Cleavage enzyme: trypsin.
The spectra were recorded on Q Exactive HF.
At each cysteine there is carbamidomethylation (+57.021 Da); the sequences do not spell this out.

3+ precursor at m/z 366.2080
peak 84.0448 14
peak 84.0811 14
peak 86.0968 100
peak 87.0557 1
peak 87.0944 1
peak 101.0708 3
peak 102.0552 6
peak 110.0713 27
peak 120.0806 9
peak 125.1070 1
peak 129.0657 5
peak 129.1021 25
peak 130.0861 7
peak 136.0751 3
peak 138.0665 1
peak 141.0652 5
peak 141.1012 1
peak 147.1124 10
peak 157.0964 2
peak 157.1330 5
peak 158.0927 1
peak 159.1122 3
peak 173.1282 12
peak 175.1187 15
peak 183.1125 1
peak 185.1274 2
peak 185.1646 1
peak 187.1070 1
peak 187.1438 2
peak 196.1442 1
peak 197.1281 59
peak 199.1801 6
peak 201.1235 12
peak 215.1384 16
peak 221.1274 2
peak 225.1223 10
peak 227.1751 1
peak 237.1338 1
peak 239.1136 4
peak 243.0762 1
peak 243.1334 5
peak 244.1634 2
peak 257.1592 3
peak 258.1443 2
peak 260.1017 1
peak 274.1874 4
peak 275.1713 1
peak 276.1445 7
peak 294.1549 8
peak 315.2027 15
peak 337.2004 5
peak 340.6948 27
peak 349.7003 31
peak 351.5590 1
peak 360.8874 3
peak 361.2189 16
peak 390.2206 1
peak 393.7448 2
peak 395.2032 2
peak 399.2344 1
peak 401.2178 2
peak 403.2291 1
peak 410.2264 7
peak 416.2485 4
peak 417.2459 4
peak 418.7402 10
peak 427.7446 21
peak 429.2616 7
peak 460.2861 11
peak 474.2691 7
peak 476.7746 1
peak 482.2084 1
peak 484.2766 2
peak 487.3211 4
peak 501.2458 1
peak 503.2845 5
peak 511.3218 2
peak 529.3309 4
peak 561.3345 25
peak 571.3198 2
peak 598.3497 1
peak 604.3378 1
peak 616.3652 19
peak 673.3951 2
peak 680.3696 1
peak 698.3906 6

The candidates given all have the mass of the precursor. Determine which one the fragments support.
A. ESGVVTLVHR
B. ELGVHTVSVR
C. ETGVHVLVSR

Candidate B, ELGVHTVSVR. Totals of matched b and y ions: 1 for A, 10 for B and 2 for C.

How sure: confident, 99%
Fragment annotation: immonium E-18 = 84.0448; immonium L/I = 86.0968; a1 = 102.0552; immonium H = 110.0713; GV-28 internal = 129.1021; GV internal = 157.0964; y1-17 = 158.0927; VS-28 internal = 159.1122; y1 = 175.1187; VS internal = 187.1070; a2 = 215.1384; b2-18 = 225.1223; VH internal = 237.1338; HT internal = 239.1136; b2 = 243.1334; y2-17 = 257.1592; y2 = 274.1874; GVH internal = 294.1549; y6-18^2 = 340.6948; y6^2 = 349.7003; y3 = 361.2189; GVHT internal = 395.2032; y7^2 = 399.2344; y8-18^2 = 418.7402; y8^2 = 427.7446; y4 = 460.2861; y5 = 561.3345; y6 = 698.3906
Likely interfering peptide: LSLTPAK [z=2] - y1 = 147.1124; b2 = 201.1235; y3 = 315.2027; y4 = 416.2485; y5 = 529.3309; y6 = 616.3652